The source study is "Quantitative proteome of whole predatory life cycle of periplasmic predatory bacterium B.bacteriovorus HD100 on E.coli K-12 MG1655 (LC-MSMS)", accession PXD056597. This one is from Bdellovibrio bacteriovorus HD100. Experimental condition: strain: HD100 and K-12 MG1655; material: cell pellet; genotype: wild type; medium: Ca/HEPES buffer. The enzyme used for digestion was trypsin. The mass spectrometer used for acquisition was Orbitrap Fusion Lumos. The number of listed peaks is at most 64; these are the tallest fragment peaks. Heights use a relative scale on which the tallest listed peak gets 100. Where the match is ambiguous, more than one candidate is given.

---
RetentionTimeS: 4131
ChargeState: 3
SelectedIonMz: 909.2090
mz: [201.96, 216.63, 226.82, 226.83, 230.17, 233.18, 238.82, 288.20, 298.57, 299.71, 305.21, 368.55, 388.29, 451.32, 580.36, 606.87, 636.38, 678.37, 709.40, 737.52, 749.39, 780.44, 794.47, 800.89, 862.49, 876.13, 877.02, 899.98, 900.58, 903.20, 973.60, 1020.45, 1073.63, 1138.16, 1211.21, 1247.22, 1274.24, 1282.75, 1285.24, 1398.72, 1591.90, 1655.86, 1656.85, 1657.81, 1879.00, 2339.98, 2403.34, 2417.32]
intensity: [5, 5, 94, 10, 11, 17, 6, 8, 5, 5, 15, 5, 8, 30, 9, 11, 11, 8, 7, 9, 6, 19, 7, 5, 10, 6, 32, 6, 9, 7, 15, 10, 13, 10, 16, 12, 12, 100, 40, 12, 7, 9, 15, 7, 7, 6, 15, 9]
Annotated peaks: [(451.32, "y1"), (580.36, "y2"), (709.40, "y3"), (780.44, "y4"), (606.87, "y5^2"), (737.52, "b1"), (900.58, "b2"), (636.38, "b5^2"), (973.60, "b8^2"), (1073.63, "b10^2"), (1138.16, "b11^2"), (903.20, "precursor-18^3"), (305.21, "cleaved tag")]
Shortlist:
* [+304.2071]-K[+304.2071]YIEEIEK[+304.2071]AEEK[+304.2071]: 99%
Modified residues: a TMTpro tag on the N-terminus, a TMTpro tag on K1, a TMTpro tag on K8 and a TMTpro tag on K12
Molecular formula: C99[13C]28H209N19[15N]8O36
Calculated mass: 2724.6056 Da
Bonds covered: 8 of 11
Precursor neutral mass: 2724.605 Da
Residues whose order the peaks leave open: I3-E5, I6-E7